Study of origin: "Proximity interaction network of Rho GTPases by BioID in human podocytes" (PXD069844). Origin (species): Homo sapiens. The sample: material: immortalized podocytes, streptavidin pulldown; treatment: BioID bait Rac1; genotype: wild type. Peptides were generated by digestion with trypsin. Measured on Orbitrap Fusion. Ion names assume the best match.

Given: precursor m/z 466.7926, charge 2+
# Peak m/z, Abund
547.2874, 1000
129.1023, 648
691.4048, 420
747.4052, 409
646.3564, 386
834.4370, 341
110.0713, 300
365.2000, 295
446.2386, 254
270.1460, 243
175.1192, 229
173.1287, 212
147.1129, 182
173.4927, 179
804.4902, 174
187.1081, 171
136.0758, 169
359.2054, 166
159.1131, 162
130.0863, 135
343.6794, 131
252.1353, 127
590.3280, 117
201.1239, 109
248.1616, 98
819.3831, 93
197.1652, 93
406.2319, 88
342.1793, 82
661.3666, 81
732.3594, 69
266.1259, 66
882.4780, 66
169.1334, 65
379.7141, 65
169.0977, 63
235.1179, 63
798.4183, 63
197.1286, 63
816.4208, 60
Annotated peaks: 147.1129 = y1 +K; 248.1616 = y2 +T; 406.2319 = y4 +SA; 691.4048 = y7 +SVV; 804.4902 = y8 +I; 129.1023 = y1-H2O; 130.0863 = y1-NH3
Suggested sequence: KISVVSATK
Confidence: 90%
Modified residues: none
Mass error: +0.4 ppm
Matched intensity: 23%
Bond coverage: 5 of 8
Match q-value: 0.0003
Protein: Apoptotic chromatin condensation inducer in the nucleus (ACIN1, Q9UKV3)
Position in protein: 823-831
Precursor neutral mass: 931.571 Da
Looks chimeric with: VSTVTSPSR, 2+, precursor 467.25. Ions: 175.1192 = y1; 187.1081 = b2; 359.2054 = y3; 446.2386 = y4; 547.2874 = y5; 646.3564 = y6; 747.4052 = y7; 834.4370 = y8